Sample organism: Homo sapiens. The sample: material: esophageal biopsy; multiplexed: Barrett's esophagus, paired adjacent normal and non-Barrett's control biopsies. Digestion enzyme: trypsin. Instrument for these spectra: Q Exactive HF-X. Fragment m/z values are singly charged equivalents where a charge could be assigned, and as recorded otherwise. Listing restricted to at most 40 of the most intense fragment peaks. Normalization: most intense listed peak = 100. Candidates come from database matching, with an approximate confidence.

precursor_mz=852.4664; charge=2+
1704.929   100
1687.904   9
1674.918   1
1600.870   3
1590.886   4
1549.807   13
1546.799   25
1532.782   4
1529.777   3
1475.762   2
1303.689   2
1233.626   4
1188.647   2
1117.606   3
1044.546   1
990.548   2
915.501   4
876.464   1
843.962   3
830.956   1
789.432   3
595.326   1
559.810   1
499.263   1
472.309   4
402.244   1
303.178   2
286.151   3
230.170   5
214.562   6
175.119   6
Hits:
  NK(tmt)STESLQANVQR (prob. 0.99)
Modified residues: a TMT 6/10/11-plex tag on K2
Elemental formula: C67[13C]4H123N22[15N]O25
Calculated monoisotopic mass: 1702.9165 Da
Intensity explained: 17%
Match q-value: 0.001
Source protein: Large ribosomal subunit protein eL13 (RPL13, P26373)
Position in protein: 104-116
Species: Homo sapiens
Precursor neutral mass: 1702.918 Da
Order not fixed by the main ion series: N1-K2, S3-T4, L7-Q8
Marked peaks: 175.119 [y1], 230.170 [intact tag], 472.309 [b2], 915.501 [y8], 789.432 [b5], 1117.606 [b8], 286.151 [y2-NH3], 1188.647 [b9], 303.178 [y2], 402.244 [y3], 876.464 [b6], 1044.546 [y9], 499.263 [y4-NH3]